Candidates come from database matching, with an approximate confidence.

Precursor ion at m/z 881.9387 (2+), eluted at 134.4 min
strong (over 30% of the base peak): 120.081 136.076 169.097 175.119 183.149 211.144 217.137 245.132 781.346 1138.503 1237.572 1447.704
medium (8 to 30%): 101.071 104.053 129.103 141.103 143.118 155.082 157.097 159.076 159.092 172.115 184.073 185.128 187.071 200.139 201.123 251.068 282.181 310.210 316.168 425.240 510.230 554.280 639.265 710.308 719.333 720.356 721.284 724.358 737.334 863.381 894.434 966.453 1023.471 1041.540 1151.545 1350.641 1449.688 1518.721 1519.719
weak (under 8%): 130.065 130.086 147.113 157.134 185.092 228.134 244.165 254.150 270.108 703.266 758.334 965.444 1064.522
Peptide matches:
  MIAPLVDEIAAEYGDR | 99%
Modified residues: none
Elemental formula: C77H123N19O26S
Monoisotopic mass: 1761.8607 Da
Precursor error: +1.2 ppm
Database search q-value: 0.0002
Protein match: Thioredoxin domain-containing protein (D9Q98_004312, A0A9D4TS18)
Residues: 93-108
Protein's organism: Chlorella vulgaris
Observed mass: 1761.863 Da
Residues whose order the peaks leave open: M1-I2, Y13-D15
Explained peaks: 175.119 y(1) +R | 510.230 y(4) +YGD | 639.265 y(5) +E | 710.308 y(6) +A | 781.346 y(7) +A | 894.434 y(8) +I | 1023.471 y(9) +E | 1138.503 y(10) +D | 1237.572 y(11) +V | 1350.641 y(12) +L | 1447.704 y(13) +P | 724.358 y(13)++ | 1518.721 y(14) +A | 245.132 b(2) +MI | 316.168 b(3) +A | 217.137 a(2) | 141.103 internal-AP-CO | 157.134 internal-IA-CO | 169.097 internal-AP | 183.149 internal-PL-CO | 185.128 internal-IA | 211.144 internal-PL | 282.181 internal-IAP | 310.210 internal-PLV | 425.240 internal-PLVD | 554.280 internal-PLVDE | 104.053 imm M | 136.076 imm Y | 1519.719 y(14) iso1

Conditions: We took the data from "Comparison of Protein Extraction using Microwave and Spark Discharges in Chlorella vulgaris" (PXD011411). Sample source (organism): Chlorella vulgaris. Sample details: material: whole cells; treatment: spark discharge; extract: pellet; time: directly processed. Proteolysis: trypsin. Fragmentation by HCD; spectra measured on Q Exactive.